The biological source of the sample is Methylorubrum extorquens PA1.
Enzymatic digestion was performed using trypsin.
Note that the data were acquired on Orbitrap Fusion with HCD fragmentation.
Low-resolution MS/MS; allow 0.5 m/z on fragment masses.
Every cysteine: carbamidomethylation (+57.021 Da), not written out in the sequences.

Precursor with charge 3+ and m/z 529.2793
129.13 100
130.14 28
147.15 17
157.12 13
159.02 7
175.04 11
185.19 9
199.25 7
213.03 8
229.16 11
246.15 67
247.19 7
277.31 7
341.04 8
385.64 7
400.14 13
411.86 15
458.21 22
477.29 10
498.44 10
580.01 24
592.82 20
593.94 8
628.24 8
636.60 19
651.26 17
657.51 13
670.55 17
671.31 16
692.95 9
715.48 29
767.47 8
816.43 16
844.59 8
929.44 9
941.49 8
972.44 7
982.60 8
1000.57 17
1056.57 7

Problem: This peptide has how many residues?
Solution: 14 amino acid residues.

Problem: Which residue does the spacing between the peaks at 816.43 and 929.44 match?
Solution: Gap of 113.01 observed, consistent with residue mass 113.08 for leucine or isoleucine (L/I).

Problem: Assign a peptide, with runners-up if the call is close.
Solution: GVKDWDDLAKPDVK
Match confidence: secure, 99%

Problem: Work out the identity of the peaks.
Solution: 129.13 -> a2 or y1-H2O, 147.15 -> y1, 157.12 -> b2, 159.02 -> immonium W, 229.16 -> y2-NH3, 246.15 -> y2, 385.64 -> y7 2+, 458.21 -> y4, 477.29 -> y12 3+, 651.26 -> y11 2+, 657.51 -> y6, 715.48 -> y12 2+, 816.43 -> b7, 929.44 -> b8, 1000.57 -> y9 or b9

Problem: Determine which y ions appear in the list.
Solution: y1, y2, y4, y6, y7, y11 and y12.

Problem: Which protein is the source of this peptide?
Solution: Sulfate ABC transporter substrate-binding protein (KEC54_03190, A0AAX3WGA7), residues 150 to 163 (not unique: other genes encoding it, 2).